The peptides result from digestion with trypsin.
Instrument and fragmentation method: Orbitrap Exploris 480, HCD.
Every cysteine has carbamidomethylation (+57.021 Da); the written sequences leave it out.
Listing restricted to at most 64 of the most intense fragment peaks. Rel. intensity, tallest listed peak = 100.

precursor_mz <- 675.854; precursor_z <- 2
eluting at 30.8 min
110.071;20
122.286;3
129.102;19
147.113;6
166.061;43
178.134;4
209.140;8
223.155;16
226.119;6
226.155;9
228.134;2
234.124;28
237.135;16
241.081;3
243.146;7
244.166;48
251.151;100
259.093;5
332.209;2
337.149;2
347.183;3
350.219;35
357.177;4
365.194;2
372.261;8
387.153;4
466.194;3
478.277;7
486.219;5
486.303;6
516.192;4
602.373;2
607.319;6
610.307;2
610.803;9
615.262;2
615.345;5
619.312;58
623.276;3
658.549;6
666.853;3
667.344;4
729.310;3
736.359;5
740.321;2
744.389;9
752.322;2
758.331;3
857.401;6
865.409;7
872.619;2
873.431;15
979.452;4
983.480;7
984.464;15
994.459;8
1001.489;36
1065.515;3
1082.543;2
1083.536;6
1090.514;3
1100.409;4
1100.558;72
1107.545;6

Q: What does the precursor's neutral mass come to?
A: The m/z less the proton mass (1.00728), all multiplied by 2, is 1349.693 Da.

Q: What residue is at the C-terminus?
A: Residue: lysine (K).

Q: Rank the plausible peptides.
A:
1. IHVQEEENKPK (0.99)

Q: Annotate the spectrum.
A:
110.071 → immonium H
129.102 → y1-H2O
147.113 → y1
209.140 → internal-HV-CO
223.155 → a2
226.155 → y2-H2O
228.134 → internal-VQ
237.135 → internal-HV
241.081 → internal-EE-H2O
243.146 → internal-NK
244.166 → y2
251.151 → b2
259.093 → internal-EE
332.209 → b3-H2O
350.219 → b3
357.177 → internal-VQE
365.194 → internal-HVQ
372.261 → y3
387.153 → internal-QEE
478.277 → b4
486.219 → internal-VQEE
486.303 → y4
516.192 → internal-QEEE
607.319 → b5
610.307 → y10-H2O²⁺
610.803 → y10-NH3²⁺
615.345 → y5
619.312 → y10²⁺
666.853 → precursor-H2O²⁺
667.344 → precursor-NH3²⁺
736.359 → b6
744.389 → y6
865.409 → b7
873.431 → y7
979.452 → b8
983.480 → y8-H2O
984.464 → y8-NH3
1001.489 → y8
1082.543 → y9-H2O
1083.536 → y9-NH3
1090.514 → b9-NH3
1100.558 → y9
1107.545 → b9

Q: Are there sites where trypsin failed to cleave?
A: None present.

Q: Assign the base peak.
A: m/z 251.151 corresponds to b2, i.e. the first 2 residues (IH), charge 1+.